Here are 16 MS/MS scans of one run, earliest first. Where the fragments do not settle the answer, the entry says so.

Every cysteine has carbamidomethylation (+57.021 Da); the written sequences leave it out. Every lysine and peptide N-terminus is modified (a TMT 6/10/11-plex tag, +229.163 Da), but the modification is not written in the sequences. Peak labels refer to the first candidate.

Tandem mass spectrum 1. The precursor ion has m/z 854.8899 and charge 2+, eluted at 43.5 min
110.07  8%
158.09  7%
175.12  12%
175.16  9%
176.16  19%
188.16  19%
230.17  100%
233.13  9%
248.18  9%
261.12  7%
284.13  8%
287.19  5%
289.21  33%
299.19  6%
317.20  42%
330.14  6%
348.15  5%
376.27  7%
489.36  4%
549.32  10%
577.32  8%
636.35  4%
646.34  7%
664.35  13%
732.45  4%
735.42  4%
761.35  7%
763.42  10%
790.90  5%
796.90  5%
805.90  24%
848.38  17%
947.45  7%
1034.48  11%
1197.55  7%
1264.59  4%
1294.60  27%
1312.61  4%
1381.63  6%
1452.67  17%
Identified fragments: {"y1": 175.12, "b1": 317.20, "b3": 577.32, "b4": 664.35, "b5": 763.42, "y1-NH3": 158.09, "y9-H3PO4": 761.35, "y10-H3PO4": 848.38, "y11-H3PO4": 947.45, "y12-H3PO4": 1034.48, "y13-H3PO4": 1197.55, "y14-H3PO4": 1294.60, "b4-H2O": 646.34, "a1": 289.21, "a3": 549.32, "a4": 636.35, "a5": 735.42, "precursor-H3PO4++": 805.90, "internal PY-CO": 233.13, "internal PY": 261.12, "internal PYS-H2O": 330.14, "internal PYS": 348.15, "intact tag": 230.17}
Plausible peptides:
  SPYSVSGSGSTAGS[+79.9663]R, 30%
  SPYSVSGS[+79.9663]GSTAGSR, 25%
  SPYSVSGSGS[+79.9663]TAGSR, 25%
  SPYSVSGSGST[+79.9663]AGSR, 15%

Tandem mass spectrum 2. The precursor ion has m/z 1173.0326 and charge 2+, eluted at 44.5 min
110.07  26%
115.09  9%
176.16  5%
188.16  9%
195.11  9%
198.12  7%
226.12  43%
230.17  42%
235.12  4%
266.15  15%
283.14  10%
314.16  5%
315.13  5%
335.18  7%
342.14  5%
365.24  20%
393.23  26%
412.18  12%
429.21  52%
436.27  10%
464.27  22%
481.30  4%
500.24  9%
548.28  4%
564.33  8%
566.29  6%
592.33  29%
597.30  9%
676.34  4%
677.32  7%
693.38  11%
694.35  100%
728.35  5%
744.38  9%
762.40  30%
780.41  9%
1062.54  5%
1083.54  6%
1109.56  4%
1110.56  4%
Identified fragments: {"y4": 429.21, "y5": 500.24, "y6": 597.30, "y7": 694.35, "b1": 393.23, "b2": 464.27, "b3": 592.33, "b4": 693.38, "y3-NH3": 315.13, "y4-NH3": 412.18, "y7-NH3": 677.32, "b5-H3PO4": 762.40, "a1": 365.24, "a2": 436.27, "a3": 564.33, "internal PP": 195.11, "internal PQ-CO": 198.12, "internal PQ": 226.12, "internal HP": 235.12, "internal PPA": 266.15, "internal PQG": 283.14, "internal PPAPQG": 548.28, "imm. H": 110.07, "intact tag": 230.17}
Plausible peptides:
  YAQTS[+79.9663]PQGM[+15.9949]PQHPPAPQGQ, 98%
Monoisotopic mass: 2344.0510 Da

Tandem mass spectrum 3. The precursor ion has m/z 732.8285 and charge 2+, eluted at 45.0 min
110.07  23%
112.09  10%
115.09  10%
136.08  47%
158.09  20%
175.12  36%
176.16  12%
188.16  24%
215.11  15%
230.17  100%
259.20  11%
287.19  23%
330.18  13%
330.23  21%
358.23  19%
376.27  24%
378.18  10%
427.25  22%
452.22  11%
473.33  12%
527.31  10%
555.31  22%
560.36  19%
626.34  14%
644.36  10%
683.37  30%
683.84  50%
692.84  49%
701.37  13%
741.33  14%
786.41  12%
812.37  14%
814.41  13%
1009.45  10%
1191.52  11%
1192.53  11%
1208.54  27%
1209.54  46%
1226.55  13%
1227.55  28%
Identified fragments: {"y1": 175.12, "y4": 452.22, "y7": 741.33, "y8": 812.37, "b1": 287.19, "b2": 358.23, "y1-NH3": 158.09, "y2-NH3": 215.11, "y3-NH3": 378.18, "y10-H3PO4": 1009.45, "b3-H3PO4": 427.25, "b4-H3PO4": 555.31, "b5-H3PO4": 626.34, "b6-H3PO4": 683.37, "b7-H3PO4": 814.41, "a1": 259.20, "a2": 330.23, "precursor-H3PO4++": 683.84, "imm. R-NH3": 112.09, "imm. Y": 136.08, "intact tag": 230.17}
Plausible peptides:
  GAS[+79.9663]QAGMTGYGR, 99%
Monoisotopic mass: 1463.6431 Da

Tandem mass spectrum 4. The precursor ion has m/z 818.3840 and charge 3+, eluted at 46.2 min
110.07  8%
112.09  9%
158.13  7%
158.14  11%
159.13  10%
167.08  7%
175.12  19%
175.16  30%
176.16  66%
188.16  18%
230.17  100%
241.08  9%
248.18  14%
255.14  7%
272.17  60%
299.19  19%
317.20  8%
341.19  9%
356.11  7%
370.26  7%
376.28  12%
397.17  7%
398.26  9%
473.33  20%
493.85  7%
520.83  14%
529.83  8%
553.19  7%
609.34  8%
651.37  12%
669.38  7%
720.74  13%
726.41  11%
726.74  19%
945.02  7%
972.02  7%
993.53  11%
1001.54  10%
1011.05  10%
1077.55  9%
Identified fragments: {"y1": 175.12, "y2": 272.17, "b1": 397.17, "y2-NH3": 255.14, "y3-H3PO4": 341.19, "y6-H3PO4": 651.37, "b2-H3PO4": 398.26, "b6-H3PO4++": 520.83, "b7-H2O++": 609.34, "imm. R-NH3": 112.09, "intact tag": 230.17}
Plausible peptides:
  S[+79.9663]VGKVEPSSQS[+79.9663]PGRS[+79.9663]PR, 50%
  S[+79.9663]VGKVEPS[+79.9663]SQSPGRS[+79.9663]PR, 15%
  S[+79.9663]VGKVEPSS[+79.9663]QSPGRS[+79.9663]PR, 15%

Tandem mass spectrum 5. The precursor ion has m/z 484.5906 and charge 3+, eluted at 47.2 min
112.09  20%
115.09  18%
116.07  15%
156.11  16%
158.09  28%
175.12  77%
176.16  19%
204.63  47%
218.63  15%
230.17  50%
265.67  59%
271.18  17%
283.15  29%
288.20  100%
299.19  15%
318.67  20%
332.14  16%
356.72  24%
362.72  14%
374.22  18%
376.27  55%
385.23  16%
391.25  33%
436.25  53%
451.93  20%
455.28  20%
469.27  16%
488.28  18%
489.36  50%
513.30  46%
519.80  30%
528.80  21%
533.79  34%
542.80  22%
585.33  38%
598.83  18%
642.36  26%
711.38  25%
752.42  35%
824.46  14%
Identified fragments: {"y1": 175.12, "y2": 288.20, "y5": 585.33, "y6": 642.36, "b2": 374.22, "b3++": 265.67, "y1-NH3": 158.09, "y2-NH3": 271.18, "y7-H3PO4": 711.38, "y8-H3PO4": 824.46, "b3-NH3": 513.30, "b5-H3PO4++": 356.72, "b6-H3PO4++": 385.23, "b8-H3PO4++": 469.27, "b9-H3PO4++": 533.79, "precursor-H3PO4+++": 451.93, "imm. R-NH3": 112.09, "intact tag": 230.17}
Plausible peptides:
  SGRLS[+79.9663]GPAELR, 99%
Monoisotopic mass: 1450.7496 Da

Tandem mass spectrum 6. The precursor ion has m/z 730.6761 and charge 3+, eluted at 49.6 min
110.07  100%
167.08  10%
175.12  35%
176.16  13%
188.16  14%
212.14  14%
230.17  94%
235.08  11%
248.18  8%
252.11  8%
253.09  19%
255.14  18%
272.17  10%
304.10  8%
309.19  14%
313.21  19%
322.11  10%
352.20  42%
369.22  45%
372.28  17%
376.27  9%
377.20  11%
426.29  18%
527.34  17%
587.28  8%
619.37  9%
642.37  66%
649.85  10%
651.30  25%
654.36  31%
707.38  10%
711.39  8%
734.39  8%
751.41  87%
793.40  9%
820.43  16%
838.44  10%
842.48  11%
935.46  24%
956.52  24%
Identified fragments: {"y1": 175.12, "y2": 272.17, "y3": 369.22, "y6": 654.36, "y7": 751.41, "b1": 377.20, "y2-NH3": 255.14, "y3-NH3": 352.20, "y7-NH3": 734.39, "y8-H3PO4": 820.43, "y9-H3PO4": 935.46, "b2-CH4SO": 426.29, "b3-CH4SO": 527.34, "internal NH": 252.11, "internal HD": 253.09, "imm. H": 110.07, "intact tag": 230.17}
Plausible peptides:
  M[+15.9949]ITNSLNHDS[+79.9663]PPSTPPR via the M+1 peak, 85%
Monoisotopic mass: 2188.0187 Da

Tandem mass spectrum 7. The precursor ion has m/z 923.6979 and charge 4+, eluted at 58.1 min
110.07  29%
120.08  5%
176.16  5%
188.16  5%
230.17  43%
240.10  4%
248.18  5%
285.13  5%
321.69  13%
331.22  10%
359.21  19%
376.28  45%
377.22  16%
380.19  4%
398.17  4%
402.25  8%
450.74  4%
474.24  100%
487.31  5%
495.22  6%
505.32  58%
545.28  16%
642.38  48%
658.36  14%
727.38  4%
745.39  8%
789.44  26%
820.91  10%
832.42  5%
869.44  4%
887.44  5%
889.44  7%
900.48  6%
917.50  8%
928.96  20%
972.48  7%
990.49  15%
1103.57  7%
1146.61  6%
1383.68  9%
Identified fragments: {"y1": 376.28, "y2": 505.32, "y3": 642.38, "y3++": 321.69, "y4": 789.44, "y5": 917.50, "y7": 1146.61, "y12++": 820.91, "y13++": 869.44, "b1": 359.21, "b2": 474.24, "b3": 545.28, "b4": 658.36, "y2-H2O": 487.31, "y5-NH3": 900.48, "y5-NH3++": 450.74, "b5-H3PO4": 727.38, "b8-H3PO4": 972.48, "b15-H3PO4++": 928.96, "a1": 331.22, "internal FH": 285.13, "internal PPGQ": 380.19, "internal PGQD": 398.17, "internal PPGQD": 495.22, "imm. H": 110.07, "imm. F": 120.08, "intact tag": 230.17}
Plausible peptides:
  EN[+0.9840]ALS[+79.9663]SGTLQEEQRTPPPGQDTQQFHEK, 90%
Monoisotopic mass: 3690.7569 Da

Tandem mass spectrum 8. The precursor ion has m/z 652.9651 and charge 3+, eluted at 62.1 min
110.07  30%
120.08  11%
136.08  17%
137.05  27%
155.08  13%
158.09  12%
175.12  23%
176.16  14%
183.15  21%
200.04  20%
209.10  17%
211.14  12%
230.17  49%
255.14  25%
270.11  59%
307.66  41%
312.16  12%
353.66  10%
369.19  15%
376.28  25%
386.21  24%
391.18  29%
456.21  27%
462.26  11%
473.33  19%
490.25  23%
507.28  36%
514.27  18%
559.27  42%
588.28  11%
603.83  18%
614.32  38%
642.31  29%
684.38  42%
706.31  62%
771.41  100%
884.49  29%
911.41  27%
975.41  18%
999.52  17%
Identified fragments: {"y1": 175.12, "y4": 386.21, "y5": 514.27, "y7": 684.38, "y8": 771.41, "y9": 884.49, "y10": 999.52, "y1-NH3": 158.09, "y2-NH3": 255.14, "y3-NH3": 312.16, "y4-NH3": 369.19, "y13-NH3++": 642.31, "internal PGD": 270.11, "intact tag": 230.17}
Plausible peptides:
  CVS[+79.9663]M[+15.9949]PGDISGLQGGPR via the M+1 peak, 90%
Monoisotopic mass: 1954.8845 Da

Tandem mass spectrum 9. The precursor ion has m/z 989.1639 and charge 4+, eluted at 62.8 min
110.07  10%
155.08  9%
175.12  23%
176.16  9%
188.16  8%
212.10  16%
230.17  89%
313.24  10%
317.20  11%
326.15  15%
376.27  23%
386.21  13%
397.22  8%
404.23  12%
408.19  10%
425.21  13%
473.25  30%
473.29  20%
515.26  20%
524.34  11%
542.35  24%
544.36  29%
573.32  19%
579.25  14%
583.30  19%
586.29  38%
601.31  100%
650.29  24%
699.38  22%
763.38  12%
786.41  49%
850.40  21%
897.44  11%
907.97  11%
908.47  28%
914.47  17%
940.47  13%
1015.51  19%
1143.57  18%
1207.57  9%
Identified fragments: {"y1": 175.12, "y4": 579.25, "y5": 650.29, "y6": 763.38, "y7": 850.40, "y11": 1207.57, "b1": 317.20, "b2": 404.23, "y3-CH4SO": 386.21, "y4-CH4SO": 515.26, "y5-CH4SO": 586.29, "y6-CH4SO": 699.38, "y7-CH4SO": 786.41, "y8-CH4SO": 914.47, "y9-CH4SO": 1015.51, "y11-CH4SO": 1143.57, "b3-H3PO4": 473.25, "b4-H3PO4": 601.31, "internal PGG": 212.10, "internal PGGN": 326.15, "internal PGGNV": 425.21, "intact tag": 230.17}
Plausible peptides:
  SSS[+79.9663]QPSS[+79.9663]CCSDPS[+79.9663]KPGGNVEGATQSLAEQM[+15.9949]R, 15%
  SSS[+79.9663]QPSSCCS[+79.9663]DPS[+79.9663]KPGGNVEGATQSLAEQM[+15.9949]R, 15%
  SSS[+79.9663]QPS[+79.9663]SCCSDPS[+79.9663]KPGGNVEGATQSLAEQM[+15.9949]R, 15%
  SSS[+79.9663]QPSS[+79.9663]CCS[+79.9663]DPSKPGGNVEGATQSLAEQM[+15.9949]R, 10%

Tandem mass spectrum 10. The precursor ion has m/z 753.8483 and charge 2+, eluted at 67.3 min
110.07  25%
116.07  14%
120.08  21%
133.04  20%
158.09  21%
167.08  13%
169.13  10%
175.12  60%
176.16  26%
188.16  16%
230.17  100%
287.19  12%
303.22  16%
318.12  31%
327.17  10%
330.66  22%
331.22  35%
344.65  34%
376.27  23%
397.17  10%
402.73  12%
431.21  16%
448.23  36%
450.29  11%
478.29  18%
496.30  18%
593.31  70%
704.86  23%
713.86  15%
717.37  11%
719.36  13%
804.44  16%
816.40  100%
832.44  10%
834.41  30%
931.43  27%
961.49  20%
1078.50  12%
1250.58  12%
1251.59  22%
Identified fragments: {"y1": 175.12, "y3": 448.23, "b1": 331.22, "b2": 478.29, "b3": 593.31, "y1-NH3": 158.09, "y2-NH3": 318.12, "y3-NH3": 431.21, "y7-H3PO4": 816.40, "y8-H3PO4": 931.43, "y9-H3PO4": 1078.50, "b5-H3PO4": 719.36, "b6-H3PO4": 832.44, "b7-H3PO4": 961.49, "a1": 303.22, "a2": 450.29, "precursor-H3PO4++": 704.86, "imm. F": 120.08, "imm. C(cam)": 133.04, "intact tag": 230.17}
Plausible peptides:
  TFN[+0.9840]GS[+79.9663]IELCR, 90%
Monoisotopic mass: 1505.6788 Da

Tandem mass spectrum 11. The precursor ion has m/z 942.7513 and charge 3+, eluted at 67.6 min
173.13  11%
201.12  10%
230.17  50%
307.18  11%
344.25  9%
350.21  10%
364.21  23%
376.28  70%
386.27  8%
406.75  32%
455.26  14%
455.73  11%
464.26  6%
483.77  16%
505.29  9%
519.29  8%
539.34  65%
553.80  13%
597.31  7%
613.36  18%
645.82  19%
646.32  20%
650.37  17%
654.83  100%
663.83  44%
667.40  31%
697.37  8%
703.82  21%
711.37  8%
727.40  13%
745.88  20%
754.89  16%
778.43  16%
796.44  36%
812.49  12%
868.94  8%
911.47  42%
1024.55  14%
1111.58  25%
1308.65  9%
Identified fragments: {"y1": 376.28, "y2": 539.34, "y3": 667.40, "y4": 796.44, "y5": 911.47, "y6": 1024.55, "y7": 1111.58, "b1": 386.27, "y3-NH3": 650.37, "y4-H2O": 778.43, "b4-H3PO4": 613.36, "b4-H3PO4++": 307.18, "b5-H3PO4": 727.40, "b5-H3PO4++": 364.21, "b7-H3PO4++": 464.26, "internal IS-CO": 173.13, "internal IS": 201.12, "intact tag": 230.17}
Plausible peptides:
  RTGS[+79.9663]NISGAS[+79.9663]S[+79.9663]DISLDEQYK, 55%
  RT[+79.9663]GSNISGAS[+79.9663]S[+79.9663]DISLDEQYK, 25%

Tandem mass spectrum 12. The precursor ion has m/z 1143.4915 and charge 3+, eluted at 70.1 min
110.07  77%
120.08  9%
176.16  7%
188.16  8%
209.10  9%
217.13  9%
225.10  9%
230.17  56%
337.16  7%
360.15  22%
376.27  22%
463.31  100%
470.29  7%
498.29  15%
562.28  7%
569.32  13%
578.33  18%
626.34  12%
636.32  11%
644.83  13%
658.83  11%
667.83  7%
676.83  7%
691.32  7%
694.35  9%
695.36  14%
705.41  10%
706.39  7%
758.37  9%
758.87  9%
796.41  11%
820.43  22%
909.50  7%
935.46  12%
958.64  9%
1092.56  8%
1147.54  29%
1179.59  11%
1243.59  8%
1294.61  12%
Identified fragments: {"y1": 376.27, "y2": 463.31, "y3": 578.33, "y4": 706.39, "y5": 820.43, "y6": 935.46, "y8": 1147.54, "y9": 1294.61, "b3": 562.28, "b3-CH4SO": 498.29, "b4-CH4SO": 569.32, "b5-CH4SO": 626.34, "internal HA": 209.10, "internal SH": 225.10, "internal HAQ": 337.16, "internal PFD": 360.15, "imm. H": 110.07, "imm. F": 120.08, "intact tag": 230.17}
Plausible peptides:
  M[+15.9949]GQAGST[+79.9663]IS[+79.9663]NSHAQPFDFPDDNQN[+0.9840]SK, 60%

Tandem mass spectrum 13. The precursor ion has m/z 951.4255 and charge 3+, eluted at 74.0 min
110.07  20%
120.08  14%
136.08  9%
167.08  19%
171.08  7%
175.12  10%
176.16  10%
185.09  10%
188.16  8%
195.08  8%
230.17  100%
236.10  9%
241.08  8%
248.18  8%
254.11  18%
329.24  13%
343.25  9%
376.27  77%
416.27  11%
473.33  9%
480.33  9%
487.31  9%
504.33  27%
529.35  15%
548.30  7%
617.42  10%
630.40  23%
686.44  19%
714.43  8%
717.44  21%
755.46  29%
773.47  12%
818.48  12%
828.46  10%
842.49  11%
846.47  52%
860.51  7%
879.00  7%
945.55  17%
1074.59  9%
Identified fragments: {"y1": 376.27, "y2": 504.33, "y3": 617.42, "b1": 329.24, "b2": 416.27, "b3": 529.35, "b4": 630.40, "b5": 717.44, "b6": 846.47, "b7": 945.55, "b8": 1074.59, "y2-NH3": 487.31, "y4-H3PO4": 686.44, "y5-H3PO4": 773.47, "b6-H2O": 828.46, "a6": 818.48, "internal SP-H2O": 167.08, "internal SP": 185.09, "intact tag": 230.17}
Plausible peptides:
  VSITSEVES[+79.9663]TS[+79.9663]NSPSSSS[+79.9663]LQK, 40%
  VSITSEVES[+79.9663]T[+79.9663]SNSPSSSS[+79.9663]LQK, 25%
  VSITSEVEST[+79.9663]S[+79.9663]NSPSSSS[+79.9663]LQK, 25%

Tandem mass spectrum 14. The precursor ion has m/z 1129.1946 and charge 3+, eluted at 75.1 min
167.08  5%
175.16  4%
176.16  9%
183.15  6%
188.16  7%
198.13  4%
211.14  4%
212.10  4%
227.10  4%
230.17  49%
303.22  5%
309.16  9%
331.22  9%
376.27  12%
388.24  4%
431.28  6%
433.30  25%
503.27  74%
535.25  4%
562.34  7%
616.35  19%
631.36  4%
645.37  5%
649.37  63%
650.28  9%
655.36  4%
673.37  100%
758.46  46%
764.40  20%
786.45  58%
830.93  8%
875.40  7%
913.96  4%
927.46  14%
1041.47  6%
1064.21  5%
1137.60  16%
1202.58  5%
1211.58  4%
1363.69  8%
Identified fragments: {"y1": 376.27, "y2": 433.30, "y3": 562.34, "y4": 649.37, "y5": 764.40, "b1": 331.22, "b2": 388.24, "b3": 503.27, "b4": 616.35, "b5": 673.37, "b6": 786.45, "y4-H2O": 631.36, "b5-H2O": 655.36, "b14-H2O++": 830.93, "a1": 303.22, "a5": 645.37, "a6": 758.46, "internal IP-CO": 183.15, "internal IP": 211.14, "internal PN": 212.10, "internal PE": 227.10, "internal PPN": 309.16, "internal PPNPE": 535.25, "internal PPNPED": 650.28, "intact tag": 230.17}
Plausible peptides:
  TGDLGIPPNPEDRSPS[+79.9663]PEPIY[+79.9663]N[+0.9840]SEGK, 55%
  TGDLGIPPNPEDRS[+79.9663]PS[+79.9663]PEPIYNSEGK via the M+1 peak, 25%
  TGDLGIPPNPEDRS[+79.9663]PSPEPIYNS[+79.9663]EGK via the M+1 peak, 5%

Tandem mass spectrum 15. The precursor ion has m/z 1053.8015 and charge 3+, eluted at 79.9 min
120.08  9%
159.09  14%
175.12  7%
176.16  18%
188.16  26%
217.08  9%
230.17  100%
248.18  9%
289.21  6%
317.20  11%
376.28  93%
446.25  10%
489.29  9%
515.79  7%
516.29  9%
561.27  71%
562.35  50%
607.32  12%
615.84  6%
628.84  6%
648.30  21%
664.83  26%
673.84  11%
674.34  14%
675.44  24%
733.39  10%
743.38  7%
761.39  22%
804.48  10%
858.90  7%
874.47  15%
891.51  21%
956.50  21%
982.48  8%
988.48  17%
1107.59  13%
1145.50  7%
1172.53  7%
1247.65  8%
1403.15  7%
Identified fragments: {"y1": 376.28, "y2": 562.35, "y3": 675.44, "y4": 804.48, "y5": 891.51, "y7": 1107.59, "b1": 317.20, "b2": 446.25, "b3": 561.27, "b4": 648.30, "b5": 761.39, "b6": 874.47, "b7++": 515.79, "y9-H3PO4": 1247.65, "b5-H2O": 743.38, "b9-H3PO4++": 607.32, "b10-H3PO4++": 664.83, "a1": 289.21, "a5": 733.39, "internal SE": 217.08, "imm. W": 159.09, "intact tag": 230.17, "b7++ M+1": 516.29}
Plausible peptides:
  SEDSLLRNS[+79.9663]DEEES[+79.9663]ASESELWK via the M+1 peak, 90%
  SEDSLLRNS[+79.9663]DEEESAS[+79.9663]ESELWK via the M+1 peak, 5%
Monoisotopic mass: 3157.3783 Da

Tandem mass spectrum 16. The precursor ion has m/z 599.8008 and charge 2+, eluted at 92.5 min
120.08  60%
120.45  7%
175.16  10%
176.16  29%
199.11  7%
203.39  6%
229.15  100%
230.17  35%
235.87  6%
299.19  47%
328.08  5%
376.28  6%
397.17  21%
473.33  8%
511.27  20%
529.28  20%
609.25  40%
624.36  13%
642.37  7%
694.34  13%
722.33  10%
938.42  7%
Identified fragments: {"y2": 229.15, "b1": 397.17, "b3": 609.25, "b4": 722.33, "b3-H3PO4": 511.27, "b4-H3PO4": 624.36, "a4": 694.34, "internal TP": 199.11, "imm. F": 120.08, "intact tag": 230.17}
Plausible peptides:
  S[+79.9663]PDLFTPL, 99%
Monoisotopic mass: 1197.5885 Da

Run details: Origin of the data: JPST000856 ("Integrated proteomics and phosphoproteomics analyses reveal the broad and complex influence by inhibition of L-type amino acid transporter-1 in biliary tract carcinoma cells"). In terms of species, the sample is from Homo sapiens. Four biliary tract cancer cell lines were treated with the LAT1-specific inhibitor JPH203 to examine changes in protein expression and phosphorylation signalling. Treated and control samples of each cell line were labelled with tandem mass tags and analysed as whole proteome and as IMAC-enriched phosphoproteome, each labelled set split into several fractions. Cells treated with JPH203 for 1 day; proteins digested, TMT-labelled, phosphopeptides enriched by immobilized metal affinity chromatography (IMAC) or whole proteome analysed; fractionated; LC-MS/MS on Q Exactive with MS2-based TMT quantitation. Recorded for this sample: strain: KKU-100; material: biliary tract cancer cells; extract: IMAC phosphopeptide enrichment. Digest: trypsin. Analysis was carried out on Q Exactive.